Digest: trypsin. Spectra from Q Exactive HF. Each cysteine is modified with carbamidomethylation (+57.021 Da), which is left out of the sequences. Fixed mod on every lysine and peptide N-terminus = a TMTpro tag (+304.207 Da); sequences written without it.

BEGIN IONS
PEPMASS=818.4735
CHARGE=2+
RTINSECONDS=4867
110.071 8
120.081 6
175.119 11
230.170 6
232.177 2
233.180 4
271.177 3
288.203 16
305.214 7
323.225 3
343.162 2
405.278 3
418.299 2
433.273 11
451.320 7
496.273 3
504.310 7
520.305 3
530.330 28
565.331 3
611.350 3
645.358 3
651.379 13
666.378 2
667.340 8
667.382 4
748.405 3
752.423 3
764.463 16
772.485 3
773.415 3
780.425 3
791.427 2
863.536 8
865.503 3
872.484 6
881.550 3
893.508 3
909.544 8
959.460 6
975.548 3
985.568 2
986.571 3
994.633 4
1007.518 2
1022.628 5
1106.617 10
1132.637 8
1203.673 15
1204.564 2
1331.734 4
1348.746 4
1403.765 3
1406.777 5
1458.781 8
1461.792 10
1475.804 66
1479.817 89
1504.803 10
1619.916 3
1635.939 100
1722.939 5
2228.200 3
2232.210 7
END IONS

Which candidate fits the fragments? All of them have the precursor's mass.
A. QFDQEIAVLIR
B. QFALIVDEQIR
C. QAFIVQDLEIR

Answer C: QAFIVQDLEIR.

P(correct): 0.99
Ions assigned:
m/z 120.081: imm(F)
m/z 175.119: y1
m/z 271.177: y2-NH3
m/z 288.203: y2
m/z 305.214: tag ion
m/z 343.162: VQD internal
m/z 405.278: a1
m/z 433.273: b1
m/z 504.310: b2
m/z 530.330: y4
m/z 645.358: y5
m/z 651.379: b3
m/z 764.463: b4
m/z 773.415: y6
m/z 863.536: b5
m/z 872.484: y7
m/z 985.568: y8
m/z 986.571: y8 isotope
m/z 1106.617: b7
m/z 1132.637: y9
m/z 1203.673: y10
m/z 1348.746: b9
m/z 1635.939: parent